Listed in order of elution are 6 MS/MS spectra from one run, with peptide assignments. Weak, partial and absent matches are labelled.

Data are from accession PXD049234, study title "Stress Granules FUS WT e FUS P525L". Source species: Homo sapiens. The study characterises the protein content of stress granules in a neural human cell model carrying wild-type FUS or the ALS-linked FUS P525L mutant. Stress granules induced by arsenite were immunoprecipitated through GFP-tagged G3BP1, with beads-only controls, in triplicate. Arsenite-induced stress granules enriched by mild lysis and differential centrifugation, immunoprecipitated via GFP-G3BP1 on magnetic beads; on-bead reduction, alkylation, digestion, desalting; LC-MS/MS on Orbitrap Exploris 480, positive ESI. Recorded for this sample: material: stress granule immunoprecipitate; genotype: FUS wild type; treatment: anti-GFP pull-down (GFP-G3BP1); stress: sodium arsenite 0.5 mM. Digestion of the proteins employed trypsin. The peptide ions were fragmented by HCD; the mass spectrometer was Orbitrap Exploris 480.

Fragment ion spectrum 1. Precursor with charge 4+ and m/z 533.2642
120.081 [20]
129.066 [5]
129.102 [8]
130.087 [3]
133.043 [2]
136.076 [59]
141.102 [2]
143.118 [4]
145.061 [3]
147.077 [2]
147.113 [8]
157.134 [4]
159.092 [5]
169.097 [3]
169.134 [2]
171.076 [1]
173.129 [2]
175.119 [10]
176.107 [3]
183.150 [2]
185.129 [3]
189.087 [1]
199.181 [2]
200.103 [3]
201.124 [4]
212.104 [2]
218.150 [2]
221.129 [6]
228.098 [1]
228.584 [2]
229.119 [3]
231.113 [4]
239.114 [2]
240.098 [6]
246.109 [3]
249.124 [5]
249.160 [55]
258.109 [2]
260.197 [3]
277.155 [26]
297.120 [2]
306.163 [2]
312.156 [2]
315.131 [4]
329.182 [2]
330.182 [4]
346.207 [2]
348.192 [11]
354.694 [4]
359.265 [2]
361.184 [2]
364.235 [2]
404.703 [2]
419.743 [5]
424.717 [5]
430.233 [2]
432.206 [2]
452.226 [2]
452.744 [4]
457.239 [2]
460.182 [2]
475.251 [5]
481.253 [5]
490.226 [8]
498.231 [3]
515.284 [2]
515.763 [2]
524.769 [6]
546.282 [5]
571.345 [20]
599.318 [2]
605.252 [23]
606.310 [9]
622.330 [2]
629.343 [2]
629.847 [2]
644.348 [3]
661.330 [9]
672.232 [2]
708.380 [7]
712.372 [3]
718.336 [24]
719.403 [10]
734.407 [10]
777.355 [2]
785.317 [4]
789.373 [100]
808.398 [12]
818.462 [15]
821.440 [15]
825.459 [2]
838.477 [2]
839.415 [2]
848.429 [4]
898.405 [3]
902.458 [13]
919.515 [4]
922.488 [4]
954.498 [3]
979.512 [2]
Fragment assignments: 175.119 (y1 +R); 712.372 (y6); 825.459 (y7 +I); 954.498 (y8 +E); 546.282 (y9 2+ +H); 644.348 (y11 2+ +PV); 239.114 (b2 +TH); 452.226 (b4 +NV); 777.355 (b14 2+); 133.043 (imm. C(cam))
Candidates, best first:
1) THNVC[+57.0215]ASAPVHEIHESALR at M+2 - 0.60

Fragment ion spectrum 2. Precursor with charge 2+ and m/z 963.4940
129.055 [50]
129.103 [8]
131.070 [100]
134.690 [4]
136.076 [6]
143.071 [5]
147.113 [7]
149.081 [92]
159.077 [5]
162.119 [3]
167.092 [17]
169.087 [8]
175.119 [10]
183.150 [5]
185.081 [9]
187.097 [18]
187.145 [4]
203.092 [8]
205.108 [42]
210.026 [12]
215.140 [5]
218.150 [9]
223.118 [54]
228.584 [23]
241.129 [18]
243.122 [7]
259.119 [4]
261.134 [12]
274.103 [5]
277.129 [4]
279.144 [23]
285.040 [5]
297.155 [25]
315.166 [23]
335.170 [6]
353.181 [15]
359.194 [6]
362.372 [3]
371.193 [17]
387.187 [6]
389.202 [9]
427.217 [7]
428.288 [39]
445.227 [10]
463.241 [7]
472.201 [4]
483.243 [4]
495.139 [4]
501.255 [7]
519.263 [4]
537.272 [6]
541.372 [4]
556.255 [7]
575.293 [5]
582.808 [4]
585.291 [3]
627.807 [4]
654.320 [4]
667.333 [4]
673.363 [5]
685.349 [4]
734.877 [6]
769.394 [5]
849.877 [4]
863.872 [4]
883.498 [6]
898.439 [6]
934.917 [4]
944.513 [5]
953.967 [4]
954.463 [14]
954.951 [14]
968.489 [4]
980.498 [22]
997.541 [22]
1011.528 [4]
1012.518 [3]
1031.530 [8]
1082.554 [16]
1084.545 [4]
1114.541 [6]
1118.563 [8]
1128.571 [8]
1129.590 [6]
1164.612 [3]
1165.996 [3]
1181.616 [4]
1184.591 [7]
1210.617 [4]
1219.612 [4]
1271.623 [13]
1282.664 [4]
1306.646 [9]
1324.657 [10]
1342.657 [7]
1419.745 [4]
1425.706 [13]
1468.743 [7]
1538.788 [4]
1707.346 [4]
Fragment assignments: 175.119 (y1 +R); 769.394 (y6); 898.439 (y7 +E); 1011.528 (y8 +L); 1082.554 (y9 +A); 1210.617 (y10 +Q); 1324.657 (y11 +N); 1425.706 (y12 +T); 1538.788 (y13 +L); 159.077 (b2 +AS); 274.103 (b3 +D); 387.187 (b4 +I); 537.272 (y4-NH3); 1306.646 (y11-H2O); 654.320 (y11-NH3 2+); 359.194 (a4)
Candidates, best first:
1) ASDILTNQALESQEHLR at M+1 - 0.90
Mods: none
Molecular formula: C80H133N25O30
Calculated mass: 1923.9650 Da
From protein: Centrosomal protein of 295 kDa (CEP295, Q9C0D2)
Residues: 695-711
Residues whose order the peaks leave open: A1-S2, S12-L16

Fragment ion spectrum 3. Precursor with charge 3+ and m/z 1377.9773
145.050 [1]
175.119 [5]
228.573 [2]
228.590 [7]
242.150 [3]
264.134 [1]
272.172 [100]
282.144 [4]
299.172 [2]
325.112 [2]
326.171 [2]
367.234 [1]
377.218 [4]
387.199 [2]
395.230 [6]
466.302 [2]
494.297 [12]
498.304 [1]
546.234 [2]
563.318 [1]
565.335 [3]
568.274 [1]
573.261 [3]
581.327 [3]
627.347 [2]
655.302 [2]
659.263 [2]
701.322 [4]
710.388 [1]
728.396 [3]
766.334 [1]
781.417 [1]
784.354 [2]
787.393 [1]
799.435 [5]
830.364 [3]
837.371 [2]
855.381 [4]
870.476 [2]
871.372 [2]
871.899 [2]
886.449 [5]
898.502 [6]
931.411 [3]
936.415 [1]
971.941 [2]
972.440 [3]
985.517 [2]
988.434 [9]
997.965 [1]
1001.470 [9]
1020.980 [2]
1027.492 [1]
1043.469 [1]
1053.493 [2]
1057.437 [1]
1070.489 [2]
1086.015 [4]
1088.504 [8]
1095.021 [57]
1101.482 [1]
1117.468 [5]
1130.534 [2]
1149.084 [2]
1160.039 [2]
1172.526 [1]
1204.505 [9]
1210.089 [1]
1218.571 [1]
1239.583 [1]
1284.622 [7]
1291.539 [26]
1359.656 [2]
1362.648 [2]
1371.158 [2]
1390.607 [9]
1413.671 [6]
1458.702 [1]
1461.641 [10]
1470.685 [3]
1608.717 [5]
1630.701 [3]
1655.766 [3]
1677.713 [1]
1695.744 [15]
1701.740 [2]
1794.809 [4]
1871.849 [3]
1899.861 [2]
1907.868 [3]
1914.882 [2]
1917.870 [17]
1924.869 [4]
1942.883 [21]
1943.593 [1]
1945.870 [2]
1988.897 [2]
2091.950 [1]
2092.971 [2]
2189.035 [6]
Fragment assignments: 175.119 (y1 +R); 272.172 (y2 +P); 387.199 (y3 +D); 573.261 (y5 +GE); 701.322 (y6 +Q); 830.364 (y7 +E); 931.411 (y8 +T); 988.434 (y9 +G); 1117.468 (y10 +E); 1204.505 (y11 +S); 1291.539 (y12 +S); 1390.607 (y13 +V); 1461.641 (y14 +A); 1608.717 (y15 +F); 1695.744 (y16 +S); 1794.809 (y17 +V); 997.965 (y19 2+ +SL); 2189.035 (y21 +PP); 1095.021 (y21 2+); 1130.534 (y22 2+ +A); 242.150 (b2 +LQ); 498.304 (b5 +AGK); 627.347 (b6 +E); 886.449 (b8 +C[+57.0215]V); 1001.470 (b9 +D); 1088.504 (b10 +S); 1284.622 (b12 +PV); 1413.671 (b13 +E); 1470.685 (b14 +G); 1655.766 (b16 +GQ); 871.899 (b17 2+ +S); 1871.849 (b18 +E); 936.415 (b18 2+); 1942.883 (b19 +A); 971.941 (b19 2+); 1371.158 (b27 2+); 1677.713 (y16-H2O); 1086.015 (y21-H2O 2+); 1070.489 (b10-H2O); 1924.869 (b19-H2O); 1160.039 (b23-H2O 2+); 1210.089 (b24-NH3 2+); 1362.648 (b27-NH3 2+); 1914.882 (a19); 264.134 (int PPS-H2O); 282.144 (int PPS); 326.171 (int PVE); 395.230 (int PPSL); 494.297 (int PPSLV); 568.274 (int PVEGGQ); 581.327 (int PPSLVS); 972.440 (b19 2+ 13C)
Candidates, best first:
1) LQAGKEC[+57.0215]VDSPVEGGQSEAPPSLVSFAVSSEGTEQGEDPR at M+1 - 0.98
Mods: carbamidomethylation on C7
Molecular formula: C172H272N48O68S
Calculated mass: 4129.9022 Da
From protein: Synaptopodin-2 (SYNPO2, Q9UMS6)
Residues: 301-340
Residues whose order the peaks leave open: L1-Q2, A3-K5, C7-V8, P11-V12, G15-Q16, S22-L23, G36-E37

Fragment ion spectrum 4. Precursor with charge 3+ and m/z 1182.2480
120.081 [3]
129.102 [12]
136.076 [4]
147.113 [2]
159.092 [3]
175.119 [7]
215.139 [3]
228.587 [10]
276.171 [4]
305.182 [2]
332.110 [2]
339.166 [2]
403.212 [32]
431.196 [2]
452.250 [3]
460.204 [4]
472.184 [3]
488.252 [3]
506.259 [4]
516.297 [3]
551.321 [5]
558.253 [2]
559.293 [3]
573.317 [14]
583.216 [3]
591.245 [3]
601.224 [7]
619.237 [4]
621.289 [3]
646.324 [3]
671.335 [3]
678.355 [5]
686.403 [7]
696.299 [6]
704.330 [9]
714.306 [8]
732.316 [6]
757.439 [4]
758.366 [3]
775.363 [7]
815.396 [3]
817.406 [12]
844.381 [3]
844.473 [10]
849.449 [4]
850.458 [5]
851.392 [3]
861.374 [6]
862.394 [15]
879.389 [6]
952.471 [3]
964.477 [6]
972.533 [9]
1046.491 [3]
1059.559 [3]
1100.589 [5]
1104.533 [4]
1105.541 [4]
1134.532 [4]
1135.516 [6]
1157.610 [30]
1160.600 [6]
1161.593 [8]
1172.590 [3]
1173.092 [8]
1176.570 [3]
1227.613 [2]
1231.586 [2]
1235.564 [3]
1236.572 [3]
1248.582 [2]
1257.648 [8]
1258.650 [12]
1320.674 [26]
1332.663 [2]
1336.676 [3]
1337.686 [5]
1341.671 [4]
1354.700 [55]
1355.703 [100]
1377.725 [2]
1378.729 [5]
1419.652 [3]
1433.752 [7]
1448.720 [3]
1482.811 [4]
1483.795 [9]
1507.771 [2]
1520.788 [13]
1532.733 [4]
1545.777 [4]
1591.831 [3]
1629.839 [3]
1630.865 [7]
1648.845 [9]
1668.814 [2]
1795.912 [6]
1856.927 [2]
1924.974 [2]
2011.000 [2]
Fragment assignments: 175.119 (y1 +R); 403.212 (y3 +PM); 516.297 (y4 +L); 573.317 (y5 +G); 686.403 (y6 +L); 757.439 (y7 +A); 844.473 (y8 +S); 972.533 (y9 +Q); 1100.589 (y10 +Q); 1157.610 (y11 +G); 1320.674 (y12 +Y); 1433.752 (y13 +L); 1520.788 (y14 +S); 1591.831 (y15 +A); 1648.845 (y16 +G); 1795.912 (y17 +F); 2011.000 (y19 +SQ); 460.204 (b4); 591.245 (b5 +M); 704.330 (b6 +L); 775.363 (b7 +A); 862.394 (b8 +S); 1046.491 (b10 +PS); 1419.652 (b14); 1532.733 (b15 +L); 1332.663 (y26-NH3 2+); 844.381 (b8-H2O); 431.196 (int DMLA); 488.252 (int KDML); 558.253 (int PSTSGQ); 120.081 (imm. F); 136.076 (imm. Y)
Candidates, best first:
1) SEKDMLASPSTSGQLSQFGASLYGQQSALGLPMR at M+2 - 0.98
Mods: none
Molecular formula: C151H244N42O52S2
Calculated mass: 3541.7181 Da
From protein: CCR4-NOT transcription complex subunit 2 (CNOT2, Q9NZN8)
Residues: 54-87
Residues whose order the peaks leave open: S1-D4, P9-S10, T11-Q14, S16-Q17, P32-M33

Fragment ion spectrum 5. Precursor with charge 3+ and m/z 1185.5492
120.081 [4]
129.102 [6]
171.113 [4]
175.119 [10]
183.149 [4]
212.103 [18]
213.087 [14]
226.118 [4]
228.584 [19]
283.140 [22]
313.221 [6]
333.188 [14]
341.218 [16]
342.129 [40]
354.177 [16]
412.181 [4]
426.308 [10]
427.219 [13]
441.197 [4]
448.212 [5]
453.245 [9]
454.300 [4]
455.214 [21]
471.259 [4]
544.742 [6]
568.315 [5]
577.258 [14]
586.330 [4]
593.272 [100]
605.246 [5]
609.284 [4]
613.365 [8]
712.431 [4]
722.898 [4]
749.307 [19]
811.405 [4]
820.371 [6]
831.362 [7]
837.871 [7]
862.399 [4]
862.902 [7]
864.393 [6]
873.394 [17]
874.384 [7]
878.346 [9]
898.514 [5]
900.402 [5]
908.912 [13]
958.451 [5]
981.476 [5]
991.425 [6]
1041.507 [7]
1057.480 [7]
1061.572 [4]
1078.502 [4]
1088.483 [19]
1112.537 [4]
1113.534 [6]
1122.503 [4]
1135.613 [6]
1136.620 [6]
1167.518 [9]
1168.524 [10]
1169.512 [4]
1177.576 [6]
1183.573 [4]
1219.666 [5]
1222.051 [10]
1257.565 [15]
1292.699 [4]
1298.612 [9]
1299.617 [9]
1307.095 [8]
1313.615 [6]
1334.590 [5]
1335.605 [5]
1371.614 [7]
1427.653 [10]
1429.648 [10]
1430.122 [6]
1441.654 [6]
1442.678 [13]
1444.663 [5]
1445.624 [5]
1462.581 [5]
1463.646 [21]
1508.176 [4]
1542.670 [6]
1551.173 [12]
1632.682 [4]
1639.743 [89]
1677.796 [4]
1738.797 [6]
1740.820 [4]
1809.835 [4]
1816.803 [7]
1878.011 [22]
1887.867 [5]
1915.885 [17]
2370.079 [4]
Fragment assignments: 175.119 (y1 +R); 333.188 (y3 +AS); 448.212 (y4 +D); 577.258 (y5 +E); 749.307 (y7 +GD); 878.346 (y8 +E); 991.425 (y9 +L); 1088.483 (y10 +P); 544.742 (y10 2+); 593.272 (y11 2+ +P); 1298.612 (y12 +I); 1427.653 (y13 +E); 1542.670 (y14 +D); 1639.743 (y15 +P); 820.371 (y15 2+); 1738.797 (y16 +V); 1809.835 (y17 +A); 1222.051 (y23 2+); 1257.565 (y24 2+ +A); 1307.095 (y25 2+ +V); 1371.614 (y26 2+ +E); 1551.173 (y29 2+ +DED); 171.113 (b2 +LG); 341.218 (b4 +LG); 454.300 (b5 +I); 1041.507 (b10); 1112.537 (b11 +A); 1183.573 (b12 +A); 1463.646 (b14 +EE[+21.9819]); 1816.803 (b18); 1915.885 (b19 +V); 2370.079 (b23); 1167.518 (y11-H2O); 1168.524 (y11-NH3); 1445.624 (b14-H2O); 313.221 (a4); 426.308 (a5); 212.103 (int PN); 213.087 (int PD); 283.140 (int PNA); 342.129 (int PDE); 354.177 (int PNAA); 441.197 (int VPDE); 453.245 (int PNAAV); 455.214 (int PDEI); 609.284 (int PPLEGD); 1113.534 (b11 13C); 1299.617 (y12 13C)
Candidates, best first:
1) LGLGIDEDEVAAEEPNAAVPDEIPPLEGDEDASR with a sodium ion in place of a proton (+21.982 Da) (unlocalised) - 0.90
From protein: Heat shock protein HSP 90-beta (HSP90AB1, P08238)
Residues: 686-719

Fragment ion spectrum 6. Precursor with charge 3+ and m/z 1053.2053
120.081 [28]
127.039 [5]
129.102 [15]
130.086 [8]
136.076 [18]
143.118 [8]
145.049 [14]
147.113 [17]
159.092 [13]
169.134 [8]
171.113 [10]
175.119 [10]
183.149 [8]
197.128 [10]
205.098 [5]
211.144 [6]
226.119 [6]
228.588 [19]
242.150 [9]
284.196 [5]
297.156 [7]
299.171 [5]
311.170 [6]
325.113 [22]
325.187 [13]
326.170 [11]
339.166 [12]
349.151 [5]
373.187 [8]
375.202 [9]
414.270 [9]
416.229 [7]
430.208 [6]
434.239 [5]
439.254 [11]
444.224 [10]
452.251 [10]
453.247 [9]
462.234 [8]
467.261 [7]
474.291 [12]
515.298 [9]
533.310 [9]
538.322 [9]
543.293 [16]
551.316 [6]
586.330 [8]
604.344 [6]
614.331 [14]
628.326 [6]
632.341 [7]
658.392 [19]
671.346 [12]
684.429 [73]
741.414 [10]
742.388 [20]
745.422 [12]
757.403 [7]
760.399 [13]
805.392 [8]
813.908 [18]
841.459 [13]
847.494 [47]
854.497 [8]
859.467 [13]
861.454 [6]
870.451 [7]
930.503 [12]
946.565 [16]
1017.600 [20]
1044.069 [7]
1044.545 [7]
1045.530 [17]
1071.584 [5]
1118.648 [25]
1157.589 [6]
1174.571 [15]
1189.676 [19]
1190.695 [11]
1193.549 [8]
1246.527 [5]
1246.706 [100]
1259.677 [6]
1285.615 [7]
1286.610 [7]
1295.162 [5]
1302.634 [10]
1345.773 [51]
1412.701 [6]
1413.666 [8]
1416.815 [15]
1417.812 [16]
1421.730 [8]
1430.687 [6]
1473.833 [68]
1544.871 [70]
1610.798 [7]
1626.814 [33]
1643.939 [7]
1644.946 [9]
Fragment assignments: 147.113 (y1 +K); 414.270 (y4 +GPL); 658.392 (y6 +PF); 745.422 (y7 +S); 930.503 (y9 +GQ); 1045.530 (y10 +N[+0.9840]); 1174.571 (y11 +E); 1302.634 (y12 +Q); 1430.687 (y13 +Q); 1626.814 (y15 +PV); 813.908 (y15 2+); 870.451 (y16 2+ +L); 171.113 (b2 +AV); 284.196 (b3 +I); 628.326 (b6 +QSE); 741.414 (b7 +L); 854.497 (b8 +L); 129.102 (y1-H2O); 130.086 (y1-NH3); 1285.615 (y12-NH3); 1413.666 (y13-NH3); 805.392 (y15-NH3 2+); 861.454 (y16-H2O 2+); 143.118 (a2); 325.187 (int PVQ); 453.247 (int PVQQ); 120.081 (imm. F); 1286.610 (y12-NH3 13C)
Candidates, best first:
1) AVIQSELLSFSDQLPVQQEN[+0.9840]GQSPFGPLK - 0.98
Mods: deamidation on N20
Molecular formula: C141H221N35O47
Calculated mass: 3156.5979 Da
From protein: C2 domain-containing protein 3 (C2CD3, Q4AC94)
Residues: 667-695
Residues whose order the peaks leave open: A1-V2, Q4-E6, S9-Q13, P15-V16, G21-Q22, P24-F25, G26-L28